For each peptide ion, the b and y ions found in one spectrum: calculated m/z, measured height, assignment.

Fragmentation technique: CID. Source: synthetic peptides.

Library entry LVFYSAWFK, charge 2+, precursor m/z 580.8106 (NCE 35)
213.16|17[b2] 294.18|2[y2] 360.23|5[b3] 474.73|19[y7²⁺] 480.26|5[y3] 523.29|7[b4] 524.27|4[y8²⁺] 551.30|7[y4] 610.32|2[b5] 638.33|10[y5]
681.36|2[b6] 801.39|20[y6] 867.44|2[b7] 948.46|100[y7] 1014.51|2[b8] 1047.53|2[y8]

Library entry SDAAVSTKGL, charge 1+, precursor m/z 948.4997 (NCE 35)
274.10|4[b3] 317.22|26[y3] 345.14|17[b4] 418.27|15[y4] 444.21|55[b5] 505.30|56[y5] 531.24|18[b6] 604.37|22[y6] 632.29|25[b7] 675.40|10[y7]
746.44|100[y8] 760.38|30[b8] 817.41|89[b9] 861.47|2[y9]

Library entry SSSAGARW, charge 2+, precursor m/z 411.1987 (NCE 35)
175.07|33[b2] 205.10|27[y1] 262.10|7[b3] 324.17|33[y6²⁺] 333.14|27[b4] 361.20|13[y2] 367.68|3[y7²⁺] 390.16|17[b5] 432.24|17[y3] 461.20|7[b6]
489.26|100[y4] 560.29|33[y5] 617.30|33[b7] 647.33|93[y6]

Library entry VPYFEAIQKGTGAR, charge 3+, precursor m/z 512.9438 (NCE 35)
197.13|9[b2] 451.26|17[y9²⁺] 461.25|26[y5] 507.26|9[b4] 589.34|48[y6] 670.85|100[y12²⁺] 719.38|96[y13²⁺]

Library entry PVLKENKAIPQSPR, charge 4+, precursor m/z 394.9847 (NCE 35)
136.59|2[y2²⁺] 175.12|9[y1] 180.11|2[y3²⁺] 197.13|15[b2] 270.50|1[b7³⁺] 272.17|36[y2] 284.18|60[b5²⁺] 292.66|71[y5²⁺] 299.52|9[y8³⁺] 310.21|5[b3]
331.87|18[b9³⁺] 337.53|3[y9³⁺] 341.20|5[b6²⁺] 349.20|5[y6²⁺] 359.20|100[y3] 364.23|48[b10³⁺] 380.54|18[y10³⁺] 384.72|2[y7²⁺] 405.25|4[b7²⁺] 406.91|71[b11³⁺]
423.24|10[y11³⁺] 435.92|33[b12³⁺] 438.31|3[b4] 440.77|14[b8²⁺] 448.77|9[y8²⁺] 460.94|78[y12³⁺] 468.27|2[b13³⁺] 487.26|26[y4] 493.96|52[y13³⁺] 497.31|54[b9²⁺]
505.79|11[y9²⁺] 545.83|3[b10²⁺] 567.35|8[b5] 570.31|22[y10²⁺] 584.32|20[y5] 609.86|7[b11²⁺] 634.36|3[y11²⁺] 653.38|3[b12²⁺] 681.39|3[b6] 809.49|2[b7]
880.53|2[b8] 896.53|2[y8]